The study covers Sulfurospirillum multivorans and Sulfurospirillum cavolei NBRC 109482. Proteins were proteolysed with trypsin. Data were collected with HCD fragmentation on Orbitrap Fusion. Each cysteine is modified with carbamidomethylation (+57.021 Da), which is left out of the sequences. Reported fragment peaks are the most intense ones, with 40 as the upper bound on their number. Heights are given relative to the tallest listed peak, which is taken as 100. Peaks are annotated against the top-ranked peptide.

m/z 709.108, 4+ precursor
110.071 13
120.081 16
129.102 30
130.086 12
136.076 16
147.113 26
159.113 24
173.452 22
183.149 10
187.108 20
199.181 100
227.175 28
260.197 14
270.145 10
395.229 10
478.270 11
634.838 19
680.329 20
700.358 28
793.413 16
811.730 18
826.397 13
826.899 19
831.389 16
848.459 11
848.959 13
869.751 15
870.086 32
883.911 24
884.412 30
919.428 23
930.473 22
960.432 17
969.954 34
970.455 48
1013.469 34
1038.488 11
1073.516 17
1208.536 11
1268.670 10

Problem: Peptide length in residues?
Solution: A total of 24 residues.

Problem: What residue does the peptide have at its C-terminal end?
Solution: Lysine, K.

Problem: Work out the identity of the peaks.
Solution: 147.113: y1, 260.197: y2, 478.270: y4, 680.329: y6, 793.413: y7, 930.473: y8, 1268.670: y11, 634.838: y11++, 700.358: y12++, 969.954: y16++, 1038.488: y17++, 811.730: y20+++, 869.751: y22+++, 227.175: b2, 129.102: y1-H2O, 130.086: y1-NH3, 199.181: a2, 110.071: imm H, 120.081: imm F, 136.076: imm Y, 870.086: y22+++ isotope, 970.455: y16++ isotope

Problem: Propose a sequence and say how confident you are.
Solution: IISSPLFHNYFDMPIQHISDSMLK, 99%
Looks chimeric with: VSTADTDAYKIEASYDFTK [z=3] - 187.108: b2, 395.229: y3, 831.389: y7, 960.432: y8, 1073.516: y9